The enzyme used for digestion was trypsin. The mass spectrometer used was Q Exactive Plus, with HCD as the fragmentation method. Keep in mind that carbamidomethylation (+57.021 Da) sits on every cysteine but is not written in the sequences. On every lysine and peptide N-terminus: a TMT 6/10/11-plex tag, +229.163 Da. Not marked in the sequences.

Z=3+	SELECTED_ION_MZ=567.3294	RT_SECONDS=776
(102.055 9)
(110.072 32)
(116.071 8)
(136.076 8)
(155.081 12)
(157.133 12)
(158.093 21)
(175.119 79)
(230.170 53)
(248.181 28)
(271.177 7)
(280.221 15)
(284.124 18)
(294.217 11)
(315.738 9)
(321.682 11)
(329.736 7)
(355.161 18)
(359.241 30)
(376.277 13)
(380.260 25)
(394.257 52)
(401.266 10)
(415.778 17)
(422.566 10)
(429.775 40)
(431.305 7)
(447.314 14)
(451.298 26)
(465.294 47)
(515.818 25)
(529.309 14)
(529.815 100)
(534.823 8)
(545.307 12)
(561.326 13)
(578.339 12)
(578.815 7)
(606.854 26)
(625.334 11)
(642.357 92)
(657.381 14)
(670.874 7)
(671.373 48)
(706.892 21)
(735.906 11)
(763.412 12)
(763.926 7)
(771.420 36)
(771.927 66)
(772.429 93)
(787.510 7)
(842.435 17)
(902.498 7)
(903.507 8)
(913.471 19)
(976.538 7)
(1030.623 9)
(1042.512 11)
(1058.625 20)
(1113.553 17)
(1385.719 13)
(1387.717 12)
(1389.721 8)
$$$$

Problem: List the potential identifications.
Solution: KAEAAEPGEALR
Estimated confidence: 0.99

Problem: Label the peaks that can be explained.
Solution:
immonium E: 102.055
int PG: 155.081
y1-NH3: 158.093
y1: 175.119
intact tag: 230.170
y2-NH3: 271.177
int EPG: 284.124
b1^2: 294.217
y6^2: 321.682
b2^2: 329.736
int AEPG: 355.161
y3: 359.241
b3^2: 394.257
b4^2: 429.775
b5^2: 465.294
b6^2: 529.815
y5: 545.307
p-H2O^3: 561.326
b7^2: 578.339
b8^2: 606.854
y6-NH3: 625.334
y6: 642.357
b9^2: 671.373
b10^2: 706.892
b3: 787.510
y8: 842.435
y9: 913.471
a6: 1030.623
y10: 1042.512
b6: 1058.625
y11: 1113.553

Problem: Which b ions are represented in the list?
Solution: b1, b2, b3, b4, b5, b6, b7, b8, b9 and b10.

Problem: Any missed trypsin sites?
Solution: 1 missed: after K1.